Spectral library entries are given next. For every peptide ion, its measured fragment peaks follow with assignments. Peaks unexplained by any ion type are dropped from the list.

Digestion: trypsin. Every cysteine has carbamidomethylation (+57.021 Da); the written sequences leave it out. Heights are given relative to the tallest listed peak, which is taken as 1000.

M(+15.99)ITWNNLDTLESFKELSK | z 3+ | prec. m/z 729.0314
233.128; 195 <a2> / 344.156; 33 <b3-H2O> / 362.170; 179 <b3> / 476.262; 38 <y4>
530.242; 40 <b4-H2O> / 604.360; 52 <y5> / 662.288; 56 <b5> / 712.335; 29 <b6-CH4SO>
723.357; 231 <parent-NH3 3+> / 762.396; 87 <y13 2+> / 819.423; 163 <y14 2+> / 838.461; 117 <y7>
889.426; 32 <b7> / 962.990; 371 <y16 2+> / 967.506; 98 <y8> / 1409.726; 106 <y12>
1823.913; 371 <y15> / 1924.963; 510 <y16> / 2185.066; 1000 <parent>
Probability correct: 0.99